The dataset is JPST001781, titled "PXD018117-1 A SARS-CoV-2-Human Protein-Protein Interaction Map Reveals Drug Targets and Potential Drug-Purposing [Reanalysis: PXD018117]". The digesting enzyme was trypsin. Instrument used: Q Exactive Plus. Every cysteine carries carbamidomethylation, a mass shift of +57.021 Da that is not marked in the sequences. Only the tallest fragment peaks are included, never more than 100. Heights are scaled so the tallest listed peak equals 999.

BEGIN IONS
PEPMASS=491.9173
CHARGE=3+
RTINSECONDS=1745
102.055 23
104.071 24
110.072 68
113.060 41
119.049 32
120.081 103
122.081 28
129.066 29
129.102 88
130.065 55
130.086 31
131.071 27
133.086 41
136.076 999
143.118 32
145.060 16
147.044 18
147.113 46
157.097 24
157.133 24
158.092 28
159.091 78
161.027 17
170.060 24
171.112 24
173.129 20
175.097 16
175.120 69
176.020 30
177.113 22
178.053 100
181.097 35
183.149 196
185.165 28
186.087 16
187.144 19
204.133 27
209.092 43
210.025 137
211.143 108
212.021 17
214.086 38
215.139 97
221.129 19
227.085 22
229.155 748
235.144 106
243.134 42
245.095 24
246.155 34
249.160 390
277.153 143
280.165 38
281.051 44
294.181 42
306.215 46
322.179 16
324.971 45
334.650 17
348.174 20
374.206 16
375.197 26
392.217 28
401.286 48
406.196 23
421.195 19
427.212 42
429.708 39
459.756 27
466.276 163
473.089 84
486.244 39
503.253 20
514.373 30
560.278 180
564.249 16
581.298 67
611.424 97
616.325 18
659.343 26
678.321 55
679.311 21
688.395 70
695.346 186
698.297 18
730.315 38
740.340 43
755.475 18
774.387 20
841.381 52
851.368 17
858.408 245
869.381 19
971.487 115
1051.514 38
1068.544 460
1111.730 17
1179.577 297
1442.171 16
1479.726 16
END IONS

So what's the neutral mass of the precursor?
1472.730 Da, i.e. (m/z − 1.00728) × 3.

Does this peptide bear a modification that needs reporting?
None.

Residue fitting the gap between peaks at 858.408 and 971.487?
Observed 113.079, residue mass 113.084, matched to leucine or isoleucine (L/I).

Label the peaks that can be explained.
136.08: Y immonium | 1068.54: y8 | 249.16: a2 | 1179.58: y9-H2O | 858.41: y6 | 183.15: int. PL-CO | 695.35: y5 | 466.28: y3 | 277.15: b2 | 971.49: y7 | 211.14: int. PL | 215.14: int. LE-CO | 129.10: y1-H2O | 581.30: y4 | 678.32: y5-NH3 | 841.38: y6-NH3 | 147.11: y1 | 243.13: int. LE | 429.71: y6++ | 486.24: y7++ | 1051.51: y8-NH3 | 130.09: y1-NH3 | 406.20: b3 | 102.06: E immonium | 348.17: y5++ | 503.25: b4 | 421.20: y6-NH3++ | 616.33: b5 | 374.21: int. PLY

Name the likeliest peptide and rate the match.
1. YLEPLYNDYRK (0.99)